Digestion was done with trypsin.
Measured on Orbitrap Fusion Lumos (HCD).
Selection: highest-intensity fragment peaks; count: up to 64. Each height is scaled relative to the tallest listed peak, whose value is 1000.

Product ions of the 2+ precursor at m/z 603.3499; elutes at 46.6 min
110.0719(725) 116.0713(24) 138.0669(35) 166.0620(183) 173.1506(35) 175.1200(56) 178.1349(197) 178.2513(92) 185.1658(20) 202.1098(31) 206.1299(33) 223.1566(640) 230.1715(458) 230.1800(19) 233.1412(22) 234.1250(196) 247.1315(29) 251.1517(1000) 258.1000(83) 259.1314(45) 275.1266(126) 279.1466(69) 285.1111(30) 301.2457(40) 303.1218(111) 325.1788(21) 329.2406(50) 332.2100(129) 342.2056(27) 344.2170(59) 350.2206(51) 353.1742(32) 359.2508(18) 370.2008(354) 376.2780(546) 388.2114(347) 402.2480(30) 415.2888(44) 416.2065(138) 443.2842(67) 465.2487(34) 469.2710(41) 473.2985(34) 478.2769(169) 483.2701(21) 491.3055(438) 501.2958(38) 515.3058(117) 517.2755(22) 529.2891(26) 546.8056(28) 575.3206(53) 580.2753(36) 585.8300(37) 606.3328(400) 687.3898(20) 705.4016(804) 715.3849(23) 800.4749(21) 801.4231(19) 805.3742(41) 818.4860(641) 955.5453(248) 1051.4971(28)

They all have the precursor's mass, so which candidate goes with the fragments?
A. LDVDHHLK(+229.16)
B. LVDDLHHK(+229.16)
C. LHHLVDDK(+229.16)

LHHLVDDK(+229.16), option C. The number of matched b and y ions is 3 for A, 2 for B and 11 for C.

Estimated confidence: 0.99
Fragment annotation:
251.1517 → b2
705.4016 → y4
110.0719 → immonium H
818.4860 → y5
223.1566 → a2
376.2780 → y1
230.1715 → intact tag
491.3055 → y2
606.3328 → y3
370.2008 → b3-H2O
388.2114 → b3
955.5453 → y6
478.2769 → y6 2+
275.1266 → internal HH
350.2206 → internal HLV
469.2710 → y6-H2O 2+
501.2958 → b4
473.2985 → y2-H2O
465.2487 → internal HLVD
247.1315 → internal HH-CO
546.8056 → y7 2+
233.1412 → b2-H2O
800.4749 → y5-H2O
687.3898 → y4-H2O
359.2508 → y1-NH3